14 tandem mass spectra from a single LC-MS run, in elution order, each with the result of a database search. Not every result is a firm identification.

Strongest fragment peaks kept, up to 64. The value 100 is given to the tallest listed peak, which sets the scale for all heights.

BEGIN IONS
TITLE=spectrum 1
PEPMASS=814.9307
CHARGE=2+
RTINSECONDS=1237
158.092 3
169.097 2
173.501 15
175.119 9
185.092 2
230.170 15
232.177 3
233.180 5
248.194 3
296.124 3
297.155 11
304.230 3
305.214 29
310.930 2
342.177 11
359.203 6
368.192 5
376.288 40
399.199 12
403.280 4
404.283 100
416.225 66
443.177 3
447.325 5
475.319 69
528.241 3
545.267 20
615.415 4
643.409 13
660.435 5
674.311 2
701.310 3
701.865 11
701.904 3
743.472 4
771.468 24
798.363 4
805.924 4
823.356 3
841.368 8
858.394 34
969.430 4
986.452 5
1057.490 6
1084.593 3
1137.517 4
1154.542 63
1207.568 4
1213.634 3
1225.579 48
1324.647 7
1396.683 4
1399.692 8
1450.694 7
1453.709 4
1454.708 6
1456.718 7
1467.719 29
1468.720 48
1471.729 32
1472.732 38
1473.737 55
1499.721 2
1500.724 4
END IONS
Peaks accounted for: 158.09 = y1-NH3; 169.10 = int AP; 175.12 = y1; 185.09 = int PS; 297.16 = int PAQ; 305.21 = intact tag; 342.18 = y3-NH3; 359.20 = y3; 368.19 = int APAQ; 376.29 = a1; 399.20 = y4-NH3; 404.28 = b1; 416.23 = y4; 443.18 = int PSEE; 447.33 = a2; 475.32 = b2; 528.24 = y5-NH3; 545.27 = y5; 615.42 = a4; 643.41 = b4; 674.31 = y6; 743.47 = a5; 771.47 = b5; 805.92 = prec-H2O^2; 841.37 = y8-NH3; 858.39 = y8; 969.43 = y9-NH3; 986.45 = y9; 1057.49 = y10; 1084.59 = b8; 1137.52 = y11-NH3; 1154.54 = y11; 1207.57 = y12-H2O; 1213.63 = b9; 1225.58 = y12
Best hit: (tmtpro)-VAPAQPSEEGPSR
Reliability: 0.99
Modifications: a TMTpro tag on the N-terminus | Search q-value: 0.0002 | Protein's organism: Rattus norvegicus | Order not fixed by the main ion series: P6-S7, P11-S12

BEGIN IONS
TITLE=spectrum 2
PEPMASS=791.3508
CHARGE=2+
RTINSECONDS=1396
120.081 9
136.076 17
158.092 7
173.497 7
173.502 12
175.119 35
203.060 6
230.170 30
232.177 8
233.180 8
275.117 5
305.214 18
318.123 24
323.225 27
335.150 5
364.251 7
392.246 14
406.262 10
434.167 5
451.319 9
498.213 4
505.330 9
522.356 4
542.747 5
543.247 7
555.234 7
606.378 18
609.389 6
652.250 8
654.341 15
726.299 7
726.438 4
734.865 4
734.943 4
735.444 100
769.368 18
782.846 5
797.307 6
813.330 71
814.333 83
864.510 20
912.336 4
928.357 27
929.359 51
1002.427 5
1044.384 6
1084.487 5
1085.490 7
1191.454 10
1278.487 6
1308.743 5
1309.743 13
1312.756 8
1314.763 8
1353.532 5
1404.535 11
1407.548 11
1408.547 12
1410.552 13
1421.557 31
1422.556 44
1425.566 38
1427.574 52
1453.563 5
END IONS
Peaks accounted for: 120.08 = Imm-F; 136.08 = Imm-Y; 158.09 = y1-NH3; 175.12 = y1; 305.21 = intact tag; 318.12 = y2-NH3; 335.15 = y2; 364.25 = a1; 392.25 = b1; 498.21 = y3; 555.23 = y4; 652.25 = y5-NH3; 654.34 = b3; 726.30 = y6; 769.37 = b4; 813.33 = y7; 928.36 = y8; 1084.49 = b8; 1085.49 = b8 M+1
Best hit: (tmtpro)-SFDDSGNGYC(cam)R
Reliability: 0.99
Modifications: a TMTpro tag on the N-terminus and carbamidomethylation on C10 | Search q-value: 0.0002 | Protein's organism: Rattus norvegicus | Order not fixed by the main ion series: F2-D3, G6-N7

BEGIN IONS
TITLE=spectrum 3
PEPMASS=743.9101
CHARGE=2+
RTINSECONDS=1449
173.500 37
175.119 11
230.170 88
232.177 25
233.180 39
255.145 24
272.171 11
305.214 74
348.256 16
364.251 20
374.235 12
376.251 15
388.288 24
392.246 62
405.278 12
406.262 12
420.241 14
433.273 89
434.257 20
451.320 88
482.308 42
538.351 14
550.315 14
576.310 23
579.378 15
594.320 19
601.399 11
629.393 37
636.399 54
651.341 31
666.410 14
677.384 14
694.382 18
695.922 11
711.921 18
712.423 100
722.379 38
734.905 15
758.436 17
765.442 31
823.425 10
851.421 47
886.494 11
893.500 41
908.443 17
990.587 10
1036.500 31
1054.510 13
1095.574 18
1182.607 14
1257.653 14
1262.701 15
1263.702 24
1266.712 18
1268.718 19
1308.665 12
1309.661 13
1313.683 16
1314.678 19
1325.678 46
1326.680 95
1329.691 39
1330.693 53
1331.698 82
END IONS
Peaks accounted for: 175.12 = y1; 255.15 = y2-NH3; 272.17 = y2; 305.21 = intact tag; 348.26 = a1; 376.25 = b1; 482.31 = y4; 550.32 = b3; 594.32 = y5-NH3; 694.38 = y6-H2O; 734.91 = prec-H2O^2; 823.43 = y7-NH3
Best hit: (tmtpro)-ASSPQTEPLPR
Reliability: 0.65

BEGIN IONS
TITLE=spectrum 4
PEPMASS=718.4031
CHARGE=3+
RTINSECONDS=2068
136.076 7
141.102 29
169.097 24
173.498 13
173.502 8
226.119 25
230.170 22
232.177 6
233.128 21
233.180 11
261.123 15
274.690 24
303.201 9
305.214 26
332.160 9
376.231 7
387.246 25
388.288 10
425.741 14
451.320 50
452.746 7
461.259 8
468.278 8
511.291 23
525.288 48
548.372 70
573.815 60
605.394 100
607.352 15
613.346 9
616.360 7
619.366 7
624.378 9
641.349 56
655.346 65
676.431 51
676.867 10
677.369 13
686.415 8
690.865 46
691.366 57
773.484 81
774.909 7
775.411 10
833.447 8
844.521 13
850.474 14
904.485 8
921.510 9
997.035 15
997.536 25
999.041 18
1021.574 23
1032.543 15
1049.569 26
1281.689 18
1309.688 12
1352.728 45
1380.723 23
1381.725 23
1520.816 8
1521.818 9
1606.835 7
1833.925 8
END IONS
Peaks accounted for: 136.08 = Imm-Y; 141.10 = int AP-CO; 169.10 = int AP; 226.12 = int QP; 233.13 = int PY-CO; 261.12 = int PY; 274.69 = y2^2; 303.20 = y3^2; 305.21 = intact tag; 332.16 = int PYA; 387.25 = y5^2; 425.74 = b4^2; 451.32 = y1; 452.75 = b5-NH3^2; 461.26 = b5^2; 468.28 = b1; 525.29 = b6^2; 548.37 = y2; 573.82 = b7^2; 605.39 = y3; 607.35 = b2-NH3; 624.38 = b2; 655.35 = b8^2; 676.43 = y4; 690.87 = b9^2; 691.37 = b9^2 M+1; 773.48 = y5; 774.91 = b11^2; 775.41 = b11^2 M+1; 833.45 = b4-NH3; 844.52 = y6; 850.47 = b4; 904.49 = b5-NH3; 921.51 = b5; 1021.57 = a6; 1032.54 = b6-NH3; 1049.57 = b6; 1281.69 = a8; 1309.69 = b8; 1352.73 = a9; 1380.72 = b9; 1381.73 = b9 M+1
Best hit: (tmtpro)-YRPEAQPYAPAGPK(tmtpro)
Reliability: 0.99
Modifications: a TMTpro tag on the N-terminus and a TMTpro tag on K14 | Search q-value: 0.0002 | Protein's organism: Rattus norvegicus | Order not fixed by the main ion series: P3-E4

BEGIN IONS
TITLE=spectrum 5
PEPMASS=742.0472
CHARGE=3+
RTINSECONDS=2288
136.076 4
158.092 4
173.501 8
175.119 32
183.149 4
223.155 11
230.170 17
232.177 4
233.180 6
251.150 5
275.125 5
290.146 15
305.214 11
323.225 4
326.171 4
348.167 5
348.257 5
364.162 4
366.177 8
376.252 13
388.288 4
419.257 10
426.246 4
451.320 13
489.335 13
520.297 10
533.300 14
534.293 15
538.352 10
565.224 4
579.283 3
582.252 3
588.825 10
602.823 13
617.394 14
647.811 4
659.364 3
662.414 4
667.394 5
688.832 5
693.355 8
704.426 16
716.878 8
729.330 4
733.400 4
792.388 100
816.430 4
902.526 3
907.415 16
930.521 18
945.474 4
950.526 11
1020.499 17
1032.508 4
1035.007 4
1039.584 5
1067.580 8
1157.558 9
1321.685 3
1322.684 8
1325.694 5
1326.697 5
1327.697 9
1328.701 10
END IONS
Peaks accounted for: 136.08 = Imm-Y; 158.09 = y1-NH3; 175.12 = y1; 223.16 = int HI-CO; 251.15 = int HI; 275.13 = int HH; 290.15 = y2; 305.21 = intact tag; 326.17 = int IDP; 348.26 = a1; 364.16 = int PEH; 366.18 = int HID; 376.25 = b1; 489.34 = b2; 534.29 = b7^2; 565.22 = y4-NH3; 579.28 = y9^2; 582.25 = y4; 602.82 = b8^2; 617.39 = b3; 647.81 = y10^2; 659.36 = b9^2; 704.43 = b4; 716.88 = b10^2; 729.33 = int PEHHID; 792.39 = y6; 902.53 = a6; 907.42 = y7; 930.52 = b6; 1020.50 = y8; 1039.58 = a7; 1067.58 = b7; 1157.56 = y9
Best hit: (tmtpro)-ALQSPEHHIDPIYEDR
Reliability: 0.99
Modifications: a TMTpro tag on the N-terminus | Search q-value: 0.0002 | Protein's organism: Rattus norvegicus | Order not fixed by the main ion series: P5-E6, P11-I12, Y13-E14

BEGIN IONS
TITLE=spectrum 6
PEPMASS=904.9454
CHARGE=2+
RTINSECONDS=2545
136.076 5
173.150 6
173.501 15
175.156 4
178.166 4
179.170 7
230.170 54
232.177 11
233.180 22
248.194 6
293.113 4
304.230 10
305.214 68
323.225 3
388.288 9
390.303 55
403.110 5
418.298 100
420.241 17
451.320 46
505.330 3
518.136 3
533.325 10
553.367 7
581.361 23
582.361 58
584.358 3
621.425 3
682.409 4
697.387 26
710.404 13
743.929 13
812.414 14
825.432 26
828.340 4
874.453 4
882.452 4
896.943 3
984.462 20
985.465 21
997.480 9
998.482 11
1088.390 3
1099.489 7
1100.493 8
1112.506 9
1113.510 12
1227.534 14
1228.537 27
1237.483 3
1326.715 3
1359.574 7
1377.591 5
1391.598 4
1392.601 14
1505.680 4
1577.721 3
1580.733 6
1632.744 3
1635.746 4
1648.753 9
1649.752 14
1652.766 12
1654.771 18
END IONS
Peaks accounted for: 136.08 = Imm-Y; 293.11 = int YE; 305.21 = intact tag; 390.30 = a1; 403.11 = int DGDD; 418.30 = b1; 451.32 = y1; 553.37 = a2; 581.36 = b2; 582.36 = y2; 682.41 = a3; 697.39 = y3; 710.40 = b3; 812.41 = y4; 825.43 = b4; 882.45 = b5; 984.46 = y6; 985.47 = y6 M+1; 997.48 = b6; 1099.49 = y7; 1100.49 = y7 M+1; 1112.51 = b7; 1227.53 = b8; 1228.54 = y8; 1391.60 = y9
Best hit: (tmtpro)-IYEDGDDDMK(tmtpro)
Reliability: 0.99
Modifications: a TMTpro tag on the N-terminus and a TMTpro tag on K10 | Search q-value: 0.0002 | Protein's organism: Rattus norvegicus | Order not fixed by the main ion series: none

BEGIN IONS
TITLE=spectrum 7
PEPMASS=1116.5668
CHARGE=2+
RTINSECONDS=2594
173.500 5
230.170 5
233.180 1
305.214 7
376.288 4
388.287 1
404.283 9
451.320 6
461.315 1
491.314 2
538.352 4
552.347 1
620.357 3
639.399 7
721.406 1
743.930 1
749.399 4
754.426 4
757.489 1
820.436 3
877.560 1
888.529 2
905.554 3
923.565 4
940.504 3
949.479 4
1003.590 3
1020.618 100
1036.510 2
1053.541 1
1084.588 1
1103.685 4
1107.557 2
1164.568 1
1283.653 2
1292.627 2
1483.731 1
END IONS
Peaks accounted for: 305.21 = intact tag; 376.29 = a1; 404.28 = b1; 451.32 = y1; 491.31 = b2; 538.35 = y2; 620.36 = b3; 639.40 = y3; 721.41 = a4; 749.40 = b4; 754.43 = y4; 820.44 = b5; 940.50 = y5; 949.48 = b6; 1036.51 = b7; 1107.56 = prec-H2O^2; 1164.57 = b8; 1283.65 = y8; 1292.63 = b9; 1483.73 = y10
Best hit: (tmtpro)-VSEEAESQQWDTSK(tmtpro)
Reliability: 0.99
Modifications: a TMTpro tag on the N-terminus and a TMTpro tag on K14 | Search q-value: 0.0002 | Order not fixed by the main ion series: none

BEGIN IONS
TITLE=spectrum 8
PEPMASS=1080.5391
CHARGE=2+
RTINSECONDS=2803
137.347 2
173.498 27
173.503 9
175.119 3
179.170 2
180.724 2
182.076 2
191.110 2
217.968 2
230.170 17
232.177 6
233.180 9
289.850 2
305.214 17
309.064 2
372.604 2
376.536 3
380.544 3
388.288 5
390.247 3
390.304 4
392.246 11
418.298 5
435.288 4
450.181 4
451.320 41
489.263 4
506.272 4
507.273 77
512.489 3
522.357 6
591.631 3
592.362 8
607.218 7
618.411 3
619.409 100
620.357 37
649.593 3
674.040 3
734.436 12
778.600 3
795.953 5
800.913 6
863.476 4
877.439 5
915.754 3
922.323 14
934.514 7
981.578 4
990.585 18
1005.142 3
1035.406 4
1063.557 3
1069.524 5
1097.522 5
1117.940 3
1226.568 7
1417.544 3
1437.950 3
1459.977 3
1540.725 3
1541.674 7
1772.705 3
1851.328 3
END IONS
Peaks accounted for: 305.21 = intact tag; 392.25 = b1; 451.32 = y1; 489.26 = b2-H2O; 507.27 = b2; 522.36 = y2; 592.36 = a3; 607.22 = int PC(cam)GYE; 619.41 = y3; 620.36 = b3; 734.44 = y4; 863.48 = y5; 877.44 = b5; 934.51 = y6; 1063.56 = y7; 1069.52 = a7; 1097.52 = b7; 1226.57 = b8; 1540.73 = y11; 1541.67 = b11
Best hit: (tmtpro)-SDLPC(cam)GYEAEDPAK(tmtpro)
Reliability: 0.99
Modifications: a TMTpro tag on the N-terminus, carbamidomethylation on C5 and a TMTpro tag on K14 | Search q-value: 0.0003 | Protein's organism: Rattus norvegicus | Order not fixed by the main ion series: P4-C5, G6-Y7

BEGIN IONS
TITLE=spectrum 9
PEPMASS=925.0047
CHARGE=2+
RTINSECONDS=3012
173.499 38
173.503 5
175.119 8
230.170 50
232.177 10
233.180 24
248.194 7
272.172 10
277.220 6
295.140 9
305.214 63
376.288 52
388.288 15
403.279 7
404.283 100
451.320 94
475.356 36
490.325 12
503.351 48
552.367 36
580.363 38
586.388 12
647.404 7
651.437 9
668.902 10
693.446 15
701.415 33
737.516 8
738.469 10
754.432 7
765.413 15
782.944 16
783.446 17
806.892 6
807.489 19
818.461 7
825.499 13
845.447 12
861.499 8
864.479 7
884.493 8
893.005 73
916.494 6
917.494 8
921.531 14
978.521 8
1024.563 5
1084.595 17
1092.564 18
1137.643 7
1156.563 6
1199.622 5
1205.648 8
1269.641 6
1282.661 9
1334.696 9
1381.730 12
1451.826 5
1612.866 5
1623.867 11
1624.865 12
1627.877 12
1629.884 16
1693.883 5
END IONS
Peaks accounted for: 305.21 = intact tag; 376.29 = a1; 404.28 = b1; 451.32 = y1; 475.36 = a2; 503.35 = b2; 580.36 = y2; 586.39 = b3-CH4SO; 693.45 = y3; 701.42 = b4-CH4SO; 765.41 = b4; 807.49 = y4; 864.48 = b5-CH4SO; 893.01 = prec-CH4SO^2; 916.49 = prec-NH3^2; 921.53 = y5; 978.52 = b6-CH4SO; 1084.60 = y6; 1092.56 = b7-CH4SO; 1156.56 = b7; 1199.62 = y7; 1205.65 = b8-CH4SO; 1269.64 = b8; 1282.66 = y8-CH4SO; 1334.70 = b9-CH4SO; 1381.73 = y9-CH4SO
Best hit: (tmtpro)-VVM(ox)DYNNLEK(tmtpro)
Reliability: 0.99
Modifications: a TMTpro tag on the N-terminus, oxidation on M3 and a TMTpro tag on K10 | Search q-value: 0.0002 | Protein's organism: Rattus norvegicus | Order not fixed by the main ion series: none

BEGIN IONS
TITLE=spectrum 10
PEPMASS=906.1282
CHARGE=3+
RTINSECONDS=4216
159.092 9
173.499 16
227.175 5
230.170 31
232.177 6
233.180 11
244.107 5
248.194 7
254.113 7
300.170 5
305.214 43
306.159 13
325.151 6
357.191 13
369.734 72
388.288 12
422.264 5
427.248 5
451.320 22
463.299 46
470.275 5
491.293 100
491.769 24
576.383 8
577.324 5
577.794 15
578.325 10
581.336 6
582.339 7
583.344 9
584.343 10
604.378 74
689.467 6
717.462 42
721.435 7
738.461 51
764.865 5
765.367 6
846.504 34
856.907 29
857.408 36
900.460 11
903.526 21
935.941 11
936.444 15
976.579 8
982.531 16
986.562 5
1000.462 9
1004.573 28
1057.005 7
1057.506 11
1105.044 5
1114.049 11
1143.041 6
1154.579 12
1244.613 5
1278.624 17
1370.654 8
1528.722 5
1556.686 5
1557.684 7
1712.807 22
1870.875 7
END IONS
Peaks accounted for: 159.09 = Imm-W; 227.18 = int LL; 305.21 = intact tag; 369.73 = y3^2; 427.25 = y4^2; 451.32 = y1; 463.30 = a1; 491.29 = b1; 491.77 = y5^2; 576.38 = a2; 577.79 = y7^2; 604.38 = b2; 689.47 = a3; 717.46 = b3; 721.44 = y3-NH3; 738.46 = y3; 764.87 = y11^2; 765.37 = y11^2 M+1; 846.50 = b4; 856.91 = y13^2; 857.41 = y13^2 M+1; 900.46 = prec-NH3^3; 903.53 = b5; 935.94 = y15^2; 936.44 = y15^2 M+1; 976.58 = a6; 982.53 = y5; 986.56 = b6-H2O; 1000.46 = y16^2; 1004.57 = b6; 1057.01 = y17^2; 1057.51 = y17^2 M+1; 1154.58 = y7; 1370.65 = y9; 1528.72 = y11; 1712.81 = y13; 1870.88 = y15
Best hit: (tmtpro)-WLLEGTPSSASEGDEDMRK(tmtpro)
Reliability: 0.99
Modifications: a TMTpro tag on the N-terminus and a TMTpro tag on K19 | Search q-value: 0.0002 | Protein's organism: Rattus norvegicus | Order not fixed by the main ion series: P7-S8, S9-A10, S11-E12, G13-D14, M17-R18

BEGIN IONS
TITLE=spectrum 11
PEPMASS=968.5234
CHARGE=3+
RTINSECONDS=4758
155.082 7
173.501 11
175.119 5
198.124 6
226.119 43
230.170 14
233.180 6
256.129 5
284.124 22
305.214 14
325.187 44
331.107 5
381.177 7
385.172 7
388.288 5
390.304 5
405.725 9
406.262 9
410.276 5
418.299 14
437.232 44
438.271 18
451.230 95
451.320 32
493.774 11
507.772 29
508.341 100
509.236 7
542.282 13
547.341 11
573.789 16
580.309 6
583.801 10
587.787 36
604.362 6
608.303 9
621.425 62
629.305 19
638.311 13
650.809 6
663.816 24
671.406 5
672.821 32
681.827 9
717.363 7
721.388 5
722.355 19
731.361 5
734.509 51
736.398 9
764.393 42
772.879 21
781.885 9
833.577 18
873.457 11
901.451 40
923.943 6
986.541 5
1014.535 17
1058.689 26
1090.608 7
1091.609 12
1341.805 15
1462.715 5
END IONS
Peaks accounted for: 155.08 = int PG; 198.12 = int PQ-CO; 226.12 = int PQ; 256.13 = int TPG; 284.12 = int PGE; 305.21 = intact tag; 325.19 = int PQV; 381.18 = int PGEP; 385.17 = int TPGE; 390.30 = a1; 418.30 = b1; 438.27 = int PQVL; 451.23 = b5^2; 451.32 = y1; 507.77 = b6^2; 508.34 = y2; 509.24 = int PGEPQ; 547.34 = b2; 587.79 = b7^2; 604.36 = b3; 608.30 = int PGEPQV; 621.43 = y3; 629.31 = b8-H2O^2; 638.31 = b8^2; 671.41 = y10^2; 672.82 = b9-H2O^2; 681.83 = b9^2; 722.36 = b10-H2O^2; 731.36 = b10^2; 734.51 = y4; 736.40 = a4; 764.39 = b4; 772.88 = b11-H2O^2; 781.89 = b11^2; 833.58 = y5; 873.46 = a5; 901.45 = b5; 986.54 = a6; 1014.54 = b6; 1058.69 = y7; 1341.81 = y10
Best hit: (tmtpro)-IEGC(cam)HIC(cam)TSVTPGEPQVLLGK(tmtpro)
Reliability: 0.99
Modifications: a TMTpro tag on the N-terminus, carbamidomethylation on C4, carbamidomethylation on C7 and a TMTpro tag on K21 | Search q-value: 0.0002 | Protein's organism: Rattus norvegicus | Order not fixed by the main ion series: P12-E14, P15-Q16

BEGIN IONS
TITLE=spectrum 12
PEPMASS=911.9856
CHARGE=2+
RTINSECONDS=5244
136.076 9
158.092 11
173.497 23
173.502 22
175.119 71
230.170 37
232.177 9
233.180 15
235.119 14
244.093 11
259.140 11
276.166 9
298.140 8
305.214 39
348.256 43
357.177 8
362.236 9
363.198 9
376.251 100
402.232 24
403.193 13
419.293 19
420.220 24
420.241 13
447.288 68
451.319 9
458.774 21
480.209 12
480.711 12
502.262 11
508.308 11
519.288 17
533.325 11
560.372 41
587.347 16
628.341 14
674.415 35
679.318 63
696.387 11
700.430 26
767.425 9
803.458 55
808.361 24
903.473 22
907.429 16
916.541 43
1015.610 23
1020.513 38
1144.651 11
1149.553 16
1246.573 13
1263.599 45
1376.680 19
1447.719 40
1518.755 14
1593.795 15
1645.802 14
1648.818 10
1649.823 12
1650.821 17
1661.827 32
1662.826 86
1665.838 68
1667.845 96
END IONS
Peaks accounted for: 158.09 = y1-NH3; 175.12 = y1; 244.09 = int NE; 259.14 = y2-NH3; 276.17 = y2; 305.21 = intact tag; 348.26 = a1; 357.18 = int LNE; 363.20 = y3; 376.25 = b1; 403.19 = y4-NH3; 419.29 = a2; 420.22 = y4; 447.29 = b2; 502.26 = y5-NH3; 519.29 = y5; 560.37 = b3; 674.42 = b4; 679.32 = y6; 803.46 = b5; 808.36 = y7; 903.47 = prec-NH3^2; 907.43 = y8; 916.54 = b6; 1015.61 = b7; 1020.51 = y9; 1144.65 = b8; 1149.55 = y10; 1246.57 = y11-NH3; 1263.60 = y11; 1376.68 = y12; 1447.72 = y13
Best hit: (tmtpro)-AALNELVEC(cam)VGSTR
Reliability: 0.99
Modifications: a TMTpro tag on the N-terminus and carbamidomethylation on C9 | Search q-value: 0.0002 | Protein's organism: Rattus norvegicus | Order not fixed by the main ion series: none

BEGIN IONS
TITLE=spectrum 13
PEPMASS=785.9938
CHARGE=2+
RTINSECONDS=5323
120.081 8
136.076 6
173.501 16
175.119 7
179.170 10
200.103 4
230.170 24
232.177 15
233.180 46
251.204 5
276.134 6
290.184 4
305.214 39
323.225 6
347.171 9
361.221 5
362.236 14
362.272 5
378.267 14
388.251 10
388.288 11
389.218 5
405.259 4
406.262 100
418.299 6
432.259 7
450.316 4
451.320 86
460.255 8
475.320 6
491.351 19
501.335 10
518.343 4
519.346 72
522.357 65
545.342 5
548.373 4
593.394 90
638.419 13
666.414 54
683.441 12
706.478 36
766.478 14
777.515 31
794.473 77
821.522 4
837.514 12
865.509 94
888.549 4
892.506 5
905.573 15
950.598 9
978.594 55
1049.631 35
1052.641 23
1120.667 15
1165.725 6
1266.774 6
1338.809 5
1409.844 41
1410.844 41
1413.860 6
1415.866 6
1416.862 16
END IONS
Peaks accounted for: 120.08 = Imm-F; 200.10 = int QA; 276.13 = int FQ; 305.21 = intact tag; 347.17 = int FQA; 378.27 = a1; 389.22 = int IFQ; 406.26 = b1; 451.32 = y1; 460.26 = int IFQA; 491.35 = a2; 501.34 = b2-H2O; 519.35 = b2; 522.36 = y2; 593.39 = y3; 638.42 = a3; 666.41 = b3; 706.48 = y4; 766.48 = a4; 777.52 = y5; 794.47 = b4; 837.51 = a5; 865.51 = b5; 888.55 = y6-NH3; 905.57 = y6; 950.60 = a6; 978.59 = b6; 1049.63 = b7; 1052.64 = y7; 1120.67 = b8; 1165.73 = y8
Best hit: (tmtpro)-TIFQAIAAK(tmtpro)
Reliability: 0.99
Modifications: a TMTpro tag on the N-terminus and a TMTpro tag on K9 | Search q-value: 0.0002 | Order not fixed by the main ion series: none

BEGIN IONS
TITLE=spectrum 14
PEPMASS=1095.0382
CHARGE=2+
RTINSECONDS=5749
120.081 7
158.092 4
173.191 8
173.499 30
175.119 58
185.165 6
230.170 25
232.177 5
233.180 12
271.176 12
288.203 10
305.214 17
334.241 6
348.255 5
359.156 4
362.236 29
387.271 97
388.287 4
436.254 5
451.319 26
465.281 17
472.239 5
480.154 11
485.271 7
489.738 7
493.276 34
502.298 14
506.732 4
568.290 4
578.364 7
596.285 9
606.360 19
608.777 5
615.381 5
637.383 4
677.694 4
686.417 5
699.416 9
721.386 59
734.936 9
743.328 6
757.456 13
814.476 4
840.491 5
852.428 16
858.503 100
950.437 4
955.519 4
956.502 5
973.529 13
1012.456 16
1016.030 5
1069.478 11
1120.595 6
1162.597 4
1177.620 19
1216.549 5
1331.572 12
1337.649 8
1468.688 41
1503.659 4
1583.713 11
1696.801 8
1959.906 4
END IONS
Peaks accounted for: 120.08 = Imm-F; 158.09 = y1-NH3; 175.12 = y1; 271.18 = y2-NH3; 288.20 = y2; 305.21 = intact tag; 334.24 = a1; 359.16 = int DTAA; 362.24 = b1; 387.27 = y3; 465.28 = a2; 480.15 = int C(cam)GFD; 485.27 = y4-NH3; 493.28 = b2; 502.30 = y4; 578.36 = a3; 606.36 = b3; 615.38 = y5; 686.42 = y6; 721.39 = b4; 757.46 = y7; 840.49 = y8-H2O; 852.43 = b5; 858.50 = y8; 955.52 = y9-H2O; 956.50 = y9-NH3; 973.53 = y9; 1012.46 = b6; 1069.48 = b7; 1120.60 = y10; 1177.62 = y11; 1216.55 = b8; 1331.57 = b9; 1337.65 = y12; 1468.69 = y13; 1503.66 = b11; 1583.71 = y14; 1696.80 = y15
Best hit: (tmtpro)-GMLDMC(cam)GFDTAALDVIR
Reliability: 0.99
Modifications: a TMTpro tag on the N-terminus and carbamidomethylation on C6 | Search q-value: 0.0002 | Protein's organism: Rattus norvegicus | Order not fixed by the main ion series: none

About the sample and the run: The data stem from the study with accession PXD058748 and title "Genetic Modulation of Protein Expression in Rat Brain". The sample analysed here came from Rattus norvegicus. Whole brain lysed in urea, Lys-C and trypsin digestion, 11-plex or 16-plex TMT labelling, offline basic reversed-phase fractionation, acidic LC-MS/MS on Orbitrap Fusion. Sample conditions: material: whole brain. Proteolysis: trypsin. The fragmentation method was HCD, and the measurements were made on Orbitrap Fusion.